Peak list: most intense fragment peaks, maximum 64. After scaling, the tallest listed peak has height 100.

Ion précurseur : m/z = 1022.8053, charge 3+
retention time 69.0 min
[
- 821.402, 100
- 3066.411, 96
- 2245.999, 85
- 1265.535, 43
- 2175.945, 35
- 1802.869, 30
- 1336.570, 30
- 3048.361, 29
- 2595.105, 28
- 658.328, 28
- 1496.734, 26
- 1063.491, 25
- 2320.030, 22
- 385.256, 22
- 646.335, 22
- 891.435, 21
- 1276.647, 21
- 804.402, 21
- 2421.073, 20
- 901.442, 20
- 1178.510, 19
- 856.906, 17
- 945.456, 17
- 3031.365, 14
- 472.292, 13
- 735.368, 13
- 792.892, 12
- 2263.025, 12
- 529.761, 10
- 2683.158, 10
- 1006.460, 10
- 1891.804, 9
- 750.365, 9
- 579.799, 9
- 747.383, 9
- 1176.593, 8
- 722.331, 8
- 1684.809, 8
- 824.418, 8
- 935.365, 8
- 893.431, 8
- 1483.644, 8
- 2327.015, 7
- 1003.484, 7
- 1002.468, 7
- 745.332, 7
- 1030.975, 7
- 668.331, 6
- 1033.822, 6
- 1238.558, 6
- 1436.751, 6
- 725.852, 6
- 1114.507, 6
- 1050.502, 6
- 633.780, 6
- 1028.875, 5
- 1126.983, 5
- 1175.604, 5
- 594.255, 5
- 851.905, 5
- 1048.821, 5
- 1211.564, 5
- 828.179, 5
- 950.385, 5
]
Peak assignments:
385.26  y3
472.29  y4
529.76  b10-H2O²⁺
579.80  b11-NH3²⁺
646.34  y5
658.33  b13-H2O²⁺
722.33  b6
747.38  y6
804.40  y7
821.40  b7
856.91  b16-H2O²⁺
891.44  y8
901.44  b17²⁺
1002.47  b19²⁺
1006.46  y9
1030.98  b20²⁺
1063.49  y10
1114.51  y22-H2O²⁺
1175.60  b11
1178.51  y11
1265.54  y12
1276.65  b12
1336.57  y13
1483.64  y14
1496.73  b14
1891.80  y18
2175.95  b21
2246.00  y22
2263.03  b22
2320.03  b23
2327.02  y23-H2O
2421.07  b24
2595.11  b25
3066.41  p
Proposed peptide: KYSDVEVPASVTGYSFASDGDSGTC[Propionamide]SPLR
Confidence in the match: 0.99
Alternatives: none found
Theoretical neutral mass: 3065.3924 Da; Backbone bonds with an ion: 17 of 28; Organism: Homo sapiens; Neutral mass: 3065.394 Da; Order not shown by the fragments: K1-E6, P8-V11, G13-Y14, P27-R29

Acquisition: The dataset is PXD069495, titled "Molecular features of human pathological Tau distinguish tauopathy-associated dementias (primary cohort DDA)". The sample comes from Homo sapiens. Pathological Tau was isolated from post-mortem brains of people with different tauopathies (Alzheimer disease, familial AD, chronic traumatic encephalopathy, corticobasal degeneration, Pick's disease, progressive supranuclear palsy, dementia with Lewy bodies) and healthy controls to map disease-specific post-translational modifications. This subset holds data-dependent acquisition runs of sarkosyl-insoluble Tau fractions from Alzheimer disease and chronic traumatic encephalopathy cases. Experimental condition: material: cerebral cortex; clinical group: chronic traumatic encephalopathy; extract: sarkosyl-insoluble fraction. Protease used: trypsin. Data were collected on timsTOF Pro.